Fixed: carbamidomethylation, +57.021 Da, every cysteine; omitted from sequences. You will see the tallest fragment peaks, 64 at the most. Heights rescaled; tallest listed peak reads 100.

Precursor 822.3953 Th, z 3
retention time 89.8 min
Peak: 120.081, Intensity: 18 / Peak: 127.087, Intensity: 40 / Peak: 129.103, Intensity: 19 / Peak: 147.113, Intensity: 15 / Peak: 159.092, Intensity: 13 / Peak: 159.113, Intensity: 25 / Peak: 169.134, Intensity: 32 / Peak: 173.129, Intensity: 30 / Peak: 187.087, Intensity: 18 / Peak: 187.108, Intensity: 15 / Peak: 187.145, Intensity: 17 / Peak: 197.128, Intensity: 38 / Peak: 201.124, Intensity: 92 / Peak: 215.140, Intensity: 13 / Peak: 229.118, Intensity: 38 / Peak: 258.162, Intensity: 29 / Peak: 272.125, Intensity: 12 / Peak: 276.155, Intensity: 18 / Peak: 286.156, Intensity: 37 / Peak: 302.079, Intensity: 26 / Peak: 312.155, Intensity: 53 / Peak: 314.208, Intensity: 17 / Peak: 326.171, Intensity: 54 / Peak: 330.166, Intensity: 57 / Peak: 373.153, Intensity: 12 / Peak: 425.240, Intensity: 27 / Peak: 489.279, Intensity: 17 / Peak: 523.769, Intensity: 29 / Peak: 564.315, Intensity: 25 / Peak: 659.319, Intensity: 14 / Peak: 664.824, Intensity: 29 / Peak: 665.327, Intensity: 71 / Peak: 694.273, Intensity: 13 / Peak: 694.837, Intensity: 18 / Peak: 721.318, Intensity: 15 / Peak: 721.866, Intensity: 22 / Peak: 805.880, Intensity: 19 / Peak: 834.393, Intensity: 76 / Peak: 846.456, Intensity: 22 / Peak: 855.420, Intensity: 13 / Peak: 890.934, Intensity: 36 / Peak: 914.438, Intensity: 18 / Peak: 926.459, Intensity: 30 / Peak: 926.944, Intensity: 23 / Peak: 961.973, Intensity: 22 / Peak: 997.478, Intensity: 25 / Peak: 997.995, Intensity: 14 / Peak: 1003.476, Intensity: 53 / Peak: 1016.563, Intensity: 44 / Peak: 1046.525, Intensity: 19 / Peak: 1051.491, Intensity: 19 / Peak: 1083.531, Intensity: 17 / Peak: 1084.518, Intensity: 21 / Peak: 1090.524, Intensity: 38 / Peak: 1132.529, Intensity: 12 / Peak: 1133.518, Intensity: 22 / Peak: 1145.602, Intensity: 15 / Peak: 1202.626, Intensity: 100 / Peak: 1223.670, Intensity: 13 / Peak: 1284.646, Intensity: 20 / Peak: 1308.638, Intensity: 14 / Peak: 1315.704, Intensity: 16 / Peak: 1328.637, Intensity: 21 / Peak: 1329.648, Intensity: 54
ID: VWGEAAAIGSGSASGLHFYDLSGGR
Confidence in the match: highly likely, 90%
Elemental formula: C109H161N31O35; Share of listed intensity explained: 23%; Source protein: Protein ENDOPLASMIC RETICULUM-ARRESTED PEN3 (EAP3, Q9S7R7); Protein positions: 170-194; Protein's organism: Arabidopsis thaliana; Observed mass: 2464.164 Da
Assigned peaks:
  120.081 immonium F
  159.092 immonium W
  258.162 a2
  272.125 internal-EAA
  286.156 b2
  373.153 internal-WGE
  489.279 y5
  805.880 y16++
  834.393 y17++
  890.934 y18++
  914.438 y8
  926.459 y19++
  961.973 y20++
  1051.491 y9
  1090.524 y23++
  1308.638 y12
Probably mixed in: SLLPVEPLVEECEK (2+, m/z 821.42): y1 147.113, b2 201.124, y2 276.155, b3 314.208, y5 694.273, y8 1003.476, y11 1328.637

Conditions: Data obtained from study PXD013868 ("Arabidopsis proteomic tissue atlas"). This one is from Arabidopsis thaliana. The sample: strain: Columbia-0; genotype: wild type. For digestion, trypsin was used. Measured on Q Exactive HF (HCD).